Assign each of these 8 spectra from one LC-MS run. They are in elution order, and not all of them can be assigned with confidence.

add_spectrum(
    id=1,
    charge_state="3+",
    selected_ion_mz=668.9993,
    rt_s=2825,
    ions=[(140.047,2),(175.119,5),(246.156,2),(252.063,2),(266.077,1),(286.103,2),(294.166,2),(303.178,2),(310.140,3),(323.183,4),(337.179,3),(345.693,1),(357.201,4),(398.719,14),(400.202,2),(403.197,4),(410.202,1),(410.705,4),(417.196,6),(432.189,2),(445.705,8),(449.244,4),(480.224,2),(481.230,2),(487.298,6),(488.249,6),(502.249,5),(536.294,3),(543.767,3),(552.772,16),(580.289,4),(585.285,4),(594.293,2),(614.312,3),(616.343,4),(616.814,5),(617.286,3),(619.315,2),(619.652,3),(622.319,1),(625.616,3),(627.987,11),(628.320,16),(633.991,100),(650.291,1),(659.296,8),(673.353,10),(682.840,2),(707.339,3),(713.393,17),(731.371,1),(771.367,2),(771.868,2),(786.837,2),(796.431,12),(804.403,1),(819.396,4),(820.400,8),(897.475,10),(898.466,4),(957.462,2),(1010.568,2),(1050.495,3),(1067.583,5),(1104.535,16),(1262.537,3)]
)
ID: unknown

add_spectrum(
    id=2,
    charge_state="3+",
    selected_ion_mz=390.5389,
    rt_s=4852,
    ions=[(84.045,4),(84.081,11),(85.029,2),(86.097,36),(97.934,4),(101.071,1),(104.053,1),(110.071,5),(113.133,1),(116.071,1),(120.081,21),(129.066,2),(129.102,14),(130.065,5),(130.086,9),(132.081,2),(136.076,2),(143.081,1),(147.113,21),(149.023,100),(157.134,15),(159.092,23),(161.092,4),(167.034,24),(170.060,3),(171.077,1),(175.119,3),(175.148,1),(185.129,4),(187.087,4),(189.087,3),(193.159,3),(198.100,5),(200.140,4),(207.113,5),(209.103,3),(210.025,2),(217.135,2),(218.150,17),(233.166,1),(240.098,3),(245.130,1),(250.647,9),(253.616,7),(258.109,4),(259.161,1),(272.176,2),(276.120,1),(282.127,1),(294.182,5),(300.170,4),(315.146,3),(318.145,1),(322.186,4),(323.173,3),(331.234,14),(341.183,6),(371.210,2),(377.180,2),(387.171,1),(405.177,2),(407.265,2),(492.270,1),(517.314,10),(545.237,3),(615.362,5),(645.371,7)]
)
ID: TSSFTGAWLAK at M+1 - 0.99
Intensity explained: 47%
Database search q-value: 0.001
Peak annotations:
imm K-NH3	84.081
imm L/I	86.097
imm F	120.081
y1-H2O	129.102
y1-NH3	130.086
y1	147.113
imm W	159.092
a2	161.092
b2-H2O	171.077
b2	189.087
y2-H2O	200.140
y2	218.150
y4-NH3++	250.647
b3-H2O	258.109
y4++	259.161
b3	276.120
int(GAW)	315.146
y3	331.234
int(AWL)	371.210
int(FTGA)	377.180
b4-H2O	405.177
y4	517.314
y6	645.371

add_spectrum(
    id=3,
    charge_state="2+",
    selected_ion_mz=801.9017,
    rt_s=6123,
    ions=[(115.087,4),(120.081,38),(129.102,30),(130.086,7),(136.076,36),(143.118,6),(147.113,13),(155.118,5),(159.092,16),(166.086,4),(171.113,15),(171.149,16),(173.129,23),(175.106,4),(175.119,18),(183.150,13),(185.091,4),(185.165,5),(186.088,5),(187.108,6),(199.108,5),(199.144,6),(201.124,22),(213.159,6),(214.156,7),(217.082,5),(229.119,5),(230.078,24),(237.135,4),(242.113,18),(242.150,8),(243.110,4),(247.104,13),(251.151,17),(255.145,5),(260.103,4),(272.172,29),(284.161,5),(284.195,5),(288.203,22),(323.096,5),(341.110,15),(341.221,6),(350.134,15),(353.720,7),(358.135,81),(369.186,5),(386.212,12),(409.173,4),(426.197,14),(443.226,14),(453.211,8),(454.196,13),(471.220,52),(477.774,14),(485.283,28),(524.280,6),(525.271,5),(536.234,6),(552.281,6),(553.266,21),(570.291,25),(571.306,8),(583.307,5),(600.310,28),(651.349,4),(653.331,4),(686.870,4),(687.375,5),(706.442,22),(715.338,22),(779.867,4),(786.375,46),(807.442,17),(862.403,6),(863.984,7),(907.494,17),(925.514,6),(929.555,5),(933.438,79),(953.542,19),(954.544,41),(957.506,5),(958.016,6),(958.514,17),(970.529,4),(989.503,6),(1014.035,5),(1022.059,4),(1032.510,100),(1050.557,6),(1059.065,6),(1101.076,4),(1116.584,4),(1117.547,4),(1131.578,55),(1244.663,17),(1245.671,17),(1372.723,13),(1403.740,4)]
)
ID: DNQLVVFADDVNPR at M+1 - 0.99
Intensity explained: 58%
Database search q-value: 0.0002
Protein match: Splicing factor 3B subunit 3 (NEMVEDRAFT_v1g238290, A7RHF3)
Residues: 988-1001
Peak annotations:
imm F	120.081
int(VV-CO)	171.149
y1	175.119
int(LV-CO)	185.165
int(VV)	199.144
int(LV)	213.159
int(QL-CO)	214.156
b2	230.078
int(QL)	242.150
int(NQ)	243.110
y2-NH3	255.145
y2	272.172
b3-NH3	341.110
int(QLV)	341.221
b3	358.135
y3-NH3	369.186
y3	386.212
int(DVNP)	426.197
a4	443.226
b4-H2O	453.211
b4-NH3	454.196
b4	471.220
y4	485.283
b5-H2O	552.281
b5-NH3	553.266
b5	570.291
y5	600.310
b6-H2O	651.349
y12++	686.870
y12++ isotope	687.375
y6	715.338
y7	786.375
y8	933.438
y9	1032.510
y10	1131.578
y11	1244.663
y11 isotope	1245.671
y12	1372.723

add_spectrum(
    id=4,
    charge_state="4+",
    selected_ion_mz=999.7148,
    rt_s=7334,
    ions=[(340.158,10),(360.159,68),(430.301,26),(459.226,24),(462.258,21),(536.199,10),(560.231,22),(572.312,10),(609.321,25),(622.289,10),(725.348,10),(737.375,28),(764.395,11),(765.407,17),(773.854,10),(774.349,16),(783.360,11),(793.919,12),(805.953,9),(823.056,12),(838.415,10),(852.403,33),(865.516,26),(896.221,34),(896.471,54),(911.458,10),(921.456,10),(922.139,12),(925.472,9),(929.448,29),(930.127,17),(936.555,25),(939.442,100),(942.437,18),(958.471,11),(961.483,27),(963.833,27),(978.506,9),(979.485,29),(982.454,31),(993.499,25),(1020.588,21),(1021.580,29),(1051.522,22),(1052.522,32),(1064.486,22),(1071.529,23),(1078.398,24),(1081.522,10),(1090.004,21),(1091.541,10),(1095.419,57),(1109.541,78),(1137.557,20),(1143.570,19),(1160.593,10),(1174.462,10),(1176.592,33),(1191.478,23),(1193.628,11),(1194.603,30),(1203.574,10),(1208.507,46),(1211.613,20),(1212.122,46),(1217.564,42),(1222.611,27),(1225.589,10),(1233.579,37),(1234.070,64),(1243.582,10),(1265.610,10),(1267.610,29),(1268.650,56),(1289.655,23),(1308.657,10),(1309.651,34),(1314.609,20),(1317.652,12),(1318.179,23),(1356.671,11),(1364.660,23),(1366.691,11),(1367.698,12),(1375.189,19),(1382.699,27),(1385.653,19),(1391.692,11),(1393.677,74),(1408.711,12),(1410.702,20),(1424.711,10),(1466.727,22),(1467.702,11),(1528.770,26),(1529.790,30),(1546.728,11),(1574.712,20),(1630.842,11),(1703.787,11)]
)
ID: SGNSDVYENEIPGGQYTNLHFQAYSLGLSDQFSDIK at M+2 - 0.85
Intensity explained: 29%
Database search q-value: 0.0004
Protein match: Pyruvate carboxylase (NEMVEDRAFT_v1g178585, A7RIZ1)
Residues: 874-909
Peak annotations:
int(PGGQ)	340.158
y4	462.258
int(YENE)	536.199
b6	560.231
y5	609.321
y6	737.375
y7	852.403
y25+++	929.448
y8	939.442
y9	1052.522
b10-NH3	1078.398
y10-H2O	1091.541
b10	1095.419
y10	1109.541
b11-NH3	1191.478
b11	1208.507
y11	1222.611
y12	1309.651
y25++	1393.677

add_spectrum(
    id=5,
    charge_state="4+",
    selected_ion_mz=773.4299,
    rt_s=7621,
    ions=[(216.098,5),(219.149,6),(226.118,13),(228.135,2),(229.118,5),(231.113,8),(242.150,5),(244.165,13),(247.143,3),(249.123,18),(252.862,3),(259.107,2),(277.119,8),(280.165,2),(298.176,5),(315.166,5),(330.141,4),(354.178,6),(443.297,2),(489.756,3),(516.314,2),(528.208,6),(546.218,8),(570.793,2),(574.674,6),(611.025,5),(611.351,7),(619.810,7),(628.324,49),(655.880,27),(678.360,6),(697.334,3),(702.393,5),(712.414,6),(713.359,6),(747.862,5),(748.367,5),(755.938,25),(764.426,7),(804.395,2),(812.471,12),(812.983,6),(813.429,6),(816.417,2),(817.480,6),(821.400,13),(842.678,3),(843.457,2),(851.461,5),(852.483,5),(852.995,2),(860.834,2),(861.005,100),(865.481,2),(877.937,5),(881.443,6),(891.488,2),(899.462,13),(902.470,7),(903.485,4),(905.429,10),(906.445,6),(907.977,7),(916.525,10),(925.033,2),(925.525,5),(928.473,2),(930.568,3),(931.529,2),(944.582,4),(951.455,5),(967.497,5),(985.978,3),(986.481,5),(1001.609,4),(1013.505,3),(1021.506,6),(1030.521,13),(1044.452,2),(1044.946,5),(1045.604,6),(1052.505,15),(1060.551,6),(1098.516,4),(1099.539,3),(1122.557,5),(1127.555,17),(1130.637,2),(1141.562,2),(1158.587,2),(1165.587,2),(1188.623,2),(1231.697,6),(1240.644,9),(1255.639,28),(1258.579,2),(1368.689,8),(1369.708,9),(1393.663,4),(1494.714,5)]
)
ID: VFTLDHVSPMLQPLSLPQGLTVAEALRR at M+2 - 0.90
Intensity explained: 36%
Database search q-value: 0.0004
Protein match: Phosphoribosylformylglycinamidine synthase (NEMVEDRAFT_v1g79992, A7RFF5)
Residues: 660-687
Peak annotations:
a2	219.149
b2	247.143
int(PLS-H2O)	280.165
int(PLS)	298.176
b9-H2O++	489.756
y12++	655.880
y13++	712.414
b6	713.359
y14++	755.938
y15++	812.471
y16-NH3++	852.483
y16++	861.005
b8-H2O	881.443
b8	899.462
y17-NH3++	916.525
y17++	925.033
b10	1127.555
y21-NH3++	1130.637
b11	1240.644
b12	1368.689

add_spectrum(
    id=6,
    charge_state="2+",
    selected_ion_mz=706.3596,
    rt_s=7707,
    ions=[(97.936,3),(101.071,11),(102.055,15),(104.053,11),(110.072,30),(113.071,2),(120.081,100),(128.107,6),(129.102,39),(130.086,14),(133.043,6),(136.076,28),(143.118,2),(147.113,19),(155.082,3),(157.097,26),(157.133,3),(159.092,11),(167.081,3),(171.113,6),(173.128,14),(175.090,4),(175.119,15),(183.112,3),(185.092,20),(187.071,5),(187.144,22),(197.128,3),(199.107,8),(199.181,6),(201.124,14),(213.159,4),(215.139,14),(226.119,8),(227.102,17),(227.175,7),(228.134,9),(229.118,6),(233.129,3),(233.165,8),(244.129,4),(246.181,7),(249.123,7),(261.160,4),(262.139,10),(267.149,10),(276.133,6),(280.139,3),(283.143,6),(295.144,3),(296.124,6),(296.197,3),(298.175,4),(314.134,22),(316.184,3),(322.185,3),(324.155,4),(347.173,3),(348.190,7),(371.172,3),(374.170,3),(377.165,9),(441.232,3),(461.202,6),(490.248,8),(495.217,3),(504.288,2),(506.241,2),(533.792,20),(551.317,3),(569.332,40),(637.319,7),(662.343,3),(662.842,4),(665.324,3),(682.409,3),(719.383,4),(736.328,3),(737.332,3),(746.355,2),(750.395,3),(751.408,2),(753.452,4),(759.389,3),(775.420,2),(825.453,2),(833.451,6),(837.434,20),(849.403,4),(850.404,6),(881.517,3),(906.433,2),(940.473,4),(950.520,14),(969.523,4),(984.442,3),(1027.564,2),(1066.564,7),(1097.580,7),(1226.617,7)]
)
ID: SPEFLSLFIDDK at M+1 - 0.99
Intensity explained: 43%
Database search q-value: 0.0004
Protein match: Cullin family profile domain-containing protein (NEMVEDRAFT_v1g191273, A7SM65)
Residues: 323-334
Peak annotations:
imm E	102.055
imm F	120.081
y1-H2O	129.102
y1-NH3	130.086
y1	147.113
a2	157.097
b2-H2O	167.081
b2	185.092
y2-H2O	244.129
y2	262.139
b3-H2O	296.124
b3	314.134
int(FLS)	348.190
int(PEF)	374.170
y3	377.165
b4	461.202
y4	490.248
y5	637.319
y11++	662.343
y11++ isotope	662.842
y6	750.395
y7	837.434
y8	950.520
y9	1097.580
y10	1226.617

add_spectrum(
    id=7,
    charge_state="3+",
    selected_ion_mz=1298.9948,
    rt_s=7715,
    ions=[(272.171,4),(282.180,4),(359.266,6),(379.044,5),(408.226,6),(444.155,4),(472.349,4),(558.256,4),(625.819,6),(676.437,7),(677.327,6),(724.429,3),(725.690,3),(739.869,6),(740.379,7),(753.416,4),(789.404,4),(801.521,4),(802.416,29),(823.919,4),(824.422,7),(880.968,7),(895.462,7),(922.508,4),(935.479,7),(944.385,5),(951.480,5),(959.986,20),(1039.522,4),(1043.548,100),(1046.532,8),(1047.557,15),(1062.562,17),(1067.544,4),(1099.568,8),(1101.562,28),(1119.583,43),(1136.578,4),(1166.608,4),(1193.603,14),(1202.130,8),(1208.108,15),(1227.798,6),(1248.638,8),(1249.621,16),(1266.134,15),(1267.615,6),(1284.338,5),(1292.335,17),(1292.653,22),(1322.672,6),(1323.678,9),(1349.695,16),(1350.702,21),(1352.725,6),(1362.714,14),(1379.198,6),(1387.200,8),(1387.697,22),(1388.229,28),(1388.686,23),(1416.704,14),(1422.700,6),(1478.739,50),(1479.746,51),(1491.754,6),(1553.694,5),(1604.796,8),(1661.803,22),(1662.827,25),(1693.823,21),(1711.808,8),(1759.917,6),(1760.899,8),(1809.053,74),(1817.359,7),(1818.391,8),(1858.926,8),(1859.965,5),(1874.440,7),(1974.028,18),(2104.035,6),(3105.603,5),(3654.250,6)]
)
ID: TRPGAATFPFFGVEPAIVDEKGNELEGPC(+57.02)EGFLVIK at M+3 - 0.99
Intensity explained: 46%
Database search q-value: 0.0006
Protein match: acetate--CoA ligase (NEMVEDRAFT_v1g184779, A7S2B4)
Residues: 470-505
Peak annotations:
int(PAI)	282.180
y3	359.266
int(EGPC(+57.02))	444.155
y4	472.349
b12++	625.819
y6	676.437
int(PFFGVE)	677.327
b14++	739.869
b8	802.416
b16++	823.919
b16++ isotope	824.422
y16++	895.462
y17-NH3++	951.480
y17++	959.986
b10	1046.532
y9	1062.562
y10-H2O	1101.562
y10	1119.583
b11	1193.603
y11	1248.638
b24++	1266.134
precursor-NH3+++	1292.335
b25++	1322.672
b13	1349.695
b13 isotope	1350.702
b26++	1387.200
b26++ isotope	1387.697
b14	1478.739
b14 isotope	1479.746
y14	1604.796
y15	1661.803
b17	1759.917
b19	1974.028

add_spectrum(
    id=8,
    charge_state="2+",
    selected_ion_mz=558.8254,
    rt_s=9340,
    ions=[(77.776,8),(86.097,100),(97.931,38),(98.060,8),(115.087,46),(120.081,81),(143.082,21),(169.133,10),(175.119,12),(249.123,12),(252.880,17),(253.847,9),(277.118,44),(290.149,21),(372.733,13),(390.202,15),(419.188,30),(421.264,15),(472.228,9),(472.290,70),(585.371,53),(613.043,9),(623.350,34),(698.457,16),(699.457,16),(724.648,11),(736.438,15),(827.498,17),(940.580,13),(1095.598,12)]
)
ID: (+43.01)-VFELIPSLR - 0.85
Intensity explained: 69%
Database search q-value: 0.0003
Protein match: Acidic leucine-rich nuclear phosphoprotein 32 family member A (NEMVEDRAFT_v1g104042, A7S469)
Residues: 130-138
Peak annotations:
imm L/I	86.097
a1	115.087
imm F	120.081
b1	143.082
y1	175.119
int(FE-CO)	249.123
int(FE)	277.118
b2	290.149
int(FEL)	390.202
b3	419.188
y4	472.290
y5	585.371
y6	698.457
y7	827.498

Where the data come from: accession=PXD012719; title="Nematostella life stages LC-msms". The biological source of the sample is Nematostella vectensis. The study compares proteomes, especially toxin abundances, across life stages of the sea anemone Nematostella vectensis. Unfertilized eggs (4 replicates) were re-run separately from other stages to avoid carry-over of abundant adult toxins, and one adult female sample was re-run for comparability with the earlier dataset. Digestion enzyme: trypsin. MS2 spectra: HCD, acquired on Q Exactive.